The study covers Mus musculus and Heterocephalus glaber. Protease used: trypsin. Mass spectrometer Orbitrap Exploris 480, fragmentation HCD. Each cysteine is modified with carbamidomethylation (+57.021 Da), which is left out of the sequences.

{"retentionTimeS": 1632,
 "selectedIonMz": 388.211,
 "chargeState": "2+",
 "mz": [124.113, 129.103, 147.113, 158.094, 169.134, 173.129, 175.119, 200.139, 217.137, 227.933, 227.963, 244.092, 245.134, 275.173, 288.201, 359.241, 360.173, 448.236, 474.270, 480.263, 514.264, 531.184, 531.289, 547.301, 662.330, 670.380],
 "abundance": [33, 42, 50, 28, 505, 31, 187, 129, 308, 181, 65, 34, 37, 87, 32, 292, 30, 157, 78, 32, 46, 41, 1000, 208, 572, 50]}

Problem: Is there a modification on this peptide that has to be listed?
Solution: None.

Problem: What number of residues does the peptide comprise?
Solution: 7 amino acid residues.

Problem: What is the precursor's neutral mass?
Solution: Evaluating 2 × (m/z − 1.00728) gives 774.407 Da.

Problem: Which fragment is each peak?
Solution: {"y1": 175.12, "y2": 288.20, "y3": 359.24, "y4": 474.27, "y5": 531.29, "y6": 662.33, "b2": 245.13, "y1-NH3": 158.09, "y5-NH3": 514.26, "a2": 217.14, "GDA internal": 244.09}

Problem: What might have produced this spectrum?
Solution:
  LMGDALR, 99%

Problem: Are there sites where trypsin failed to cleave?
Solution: Count: 0.